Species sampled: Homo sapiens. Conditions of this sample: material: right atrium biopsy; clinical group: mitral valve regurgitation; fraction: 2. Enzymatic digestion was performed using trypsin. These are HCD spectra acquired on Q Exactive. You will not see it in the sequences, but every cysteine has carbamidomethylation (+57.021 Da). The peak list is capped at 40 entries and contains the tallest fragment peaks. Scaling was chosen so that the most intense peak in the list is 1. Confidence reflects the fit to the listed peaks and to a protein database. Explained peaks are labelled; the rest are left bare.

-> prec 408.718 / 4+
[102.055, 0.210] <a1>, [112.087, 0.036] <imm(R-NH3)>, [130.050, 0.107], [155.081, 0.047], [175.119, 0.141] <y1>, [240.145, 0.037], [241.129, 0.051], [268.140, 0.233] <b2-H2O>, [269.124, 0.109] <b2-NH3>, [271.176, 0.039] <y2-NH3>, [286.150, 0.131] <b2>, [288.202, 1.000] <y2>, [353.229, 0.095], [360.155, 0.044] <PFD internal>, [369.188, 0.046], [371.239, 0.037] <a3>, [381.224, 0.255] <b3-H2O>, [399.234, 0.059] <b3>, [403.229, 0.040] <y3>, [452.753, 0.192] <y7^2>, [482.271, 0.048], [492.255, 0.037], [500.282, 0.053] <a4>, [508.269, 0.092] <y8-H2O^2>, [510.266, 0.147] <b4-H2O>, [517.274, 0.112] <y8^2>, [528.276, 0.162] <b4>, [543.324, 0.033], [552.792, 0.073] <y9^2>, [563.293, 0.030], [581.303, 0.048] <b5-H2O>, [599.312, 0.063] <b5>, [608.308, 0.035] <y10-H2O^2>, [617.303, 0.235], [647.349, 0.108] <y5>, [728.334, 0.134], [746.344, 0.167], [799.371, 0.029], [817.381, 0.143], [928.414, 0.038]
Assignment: ERLEAQ(deam)TRPFDIR, probability 98%
Modified residues: deamidation on Q6 | Monoisotopic mass: 1630.8427 Da | Share of listed intensity explained: 73% | Bonds covered: 9 of 12 | Protein's organism: Homo sapiens | Observed mass: 1630.843 Da | Residues the ladder does not order: E1-R2, T7-R8, P9-F10